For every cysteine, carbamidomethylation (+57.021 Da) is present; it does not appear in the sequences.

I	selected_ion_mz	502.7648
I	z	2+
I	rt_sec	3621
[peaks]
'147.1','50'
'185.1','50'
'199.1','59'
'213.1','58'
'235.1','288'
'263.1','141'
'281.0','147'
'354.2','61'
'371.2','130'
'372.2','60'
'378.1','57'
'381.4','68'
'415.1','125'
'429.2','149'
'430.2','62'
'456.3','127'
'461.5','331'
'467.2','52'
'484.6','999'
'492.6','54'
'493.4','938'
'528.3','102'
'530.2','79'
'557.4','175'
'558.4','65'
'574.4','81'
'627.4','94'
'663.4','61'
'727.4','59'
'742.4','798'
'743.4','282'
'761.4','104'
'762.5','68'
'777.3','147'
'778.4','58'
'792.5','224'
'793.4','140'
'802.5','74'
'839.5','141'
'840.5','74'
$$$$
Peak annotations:
493.4 → prec-H2O++
742.4 → y6
235.1 → a2
743.4 → y6 13C
263.1 → b2
415.1 → y3
528.3 → y4
627.4 → y5
727.4 → b6
378.1 → b3
147.1 → y1
Matches:
  YVDVLHMK - confident, 99%
Modified residues: none | Chemical formula: C46H73N11O12S | Calculated mass: 1003.5161 Da | Mass error: -1.0 ppm | Intensity explained: 43% | Cleavages seen: 6 of 7 | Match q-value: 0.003 | Protein: Metallothiol transferase (HNR31_001892, A0A7V9Z6W2) | Protein positions: 23-30 | Peptide ends: one end was not made by the enzyme | Order not fixed by the main ion series: Y1-V2

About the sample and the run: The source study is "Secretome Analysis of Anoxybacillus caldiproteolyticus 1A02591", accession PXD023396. Source organism: Thermaerobacillus caldiproteolyticus. The sample: strain: 1A02591; material: culture supernatant (secretome); medium: casein medium (0.3% casein, 0.2% yeast extract, artificial seawater, pH 7.5); time: 12 h growth at 55°C; extract: TCA/acetone precipitated proteins, trypsin digest; genome: JAEILW000000000. Protease used: trypsin. The measurements used LTQ Orbitrap Elite as the mass spectrometer and CID for fragmentation. The fragment scans are low resolution (about ±0.5 m/z).